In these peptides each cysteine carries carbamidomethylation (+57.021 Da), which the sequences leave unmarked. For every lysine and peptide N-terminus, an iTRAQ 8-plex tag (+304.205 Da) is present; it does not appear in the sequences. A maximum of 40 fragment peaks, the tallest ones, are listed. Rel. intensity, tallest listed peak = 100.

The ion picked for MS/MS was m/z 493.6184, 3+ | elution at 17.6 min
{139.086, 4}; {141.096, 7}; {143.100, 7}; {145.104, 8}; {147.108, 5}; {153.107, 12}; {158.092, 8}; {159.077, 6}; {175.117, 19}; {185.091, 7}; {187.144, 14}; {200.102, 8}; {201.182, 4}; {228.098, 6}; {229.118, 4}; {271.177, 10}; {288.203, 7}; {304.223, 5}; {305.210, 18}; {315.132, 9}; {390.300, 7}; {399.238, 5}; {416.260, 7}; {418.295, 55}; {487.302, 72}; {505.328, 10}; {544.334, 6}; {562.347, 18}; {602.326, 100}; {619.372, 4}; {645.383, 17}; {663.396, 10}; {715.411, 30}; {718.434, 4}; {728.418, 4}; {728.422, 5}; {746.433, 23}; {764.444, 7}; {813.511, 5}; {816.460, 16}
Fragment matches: y5 602.326; y4 487.302; b1 418.295; y6 715.411; b5-18 746.433; y1 175.117; b3 562.347; cleaved tag 305.210; b4-18 645.383; y7 816.460; b2 505.328; b4 663.396; y2-17 271.177; int DAQ 315.132; int AQ 200.102; y1-17 158.092; y3 416.260; b5 764.444; y2 288.203; a1 390.300; int GT 159.077; b3-18 544.334; y3-17 399.238; int ID 229.118
Candidates, best first:
  ISGTTIDAQLR (0.99)
Modified residues: only the fixed ones
Chemical formula: C56[13C]7H111N18[15N]O21
Matched intensity: 82%
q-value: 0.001
Source protein: Formate dehydrogenase, mitochondrial (Ahy_A05g022553, A0A444Z225)
Residues: 338-348
Species: Arachis hypogaea
Observed mass: 1477.833 Da
Cleavage: one end was not made by the enzyme
Order not shown by the fragments: none

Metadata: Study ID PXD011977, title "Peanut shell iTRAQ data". The sample derives from Arachis hypogaea. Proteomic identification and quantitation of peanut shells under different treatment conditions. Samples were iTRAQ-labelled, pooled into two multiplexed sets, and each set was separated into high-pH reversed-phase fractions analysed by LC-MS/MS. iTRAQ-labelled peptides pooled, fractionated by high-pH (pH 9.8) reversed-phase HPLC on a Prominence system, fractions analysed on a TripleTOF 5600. Proteins were digested with trypsin. For these measurements the instrument was TripleTOF 5600.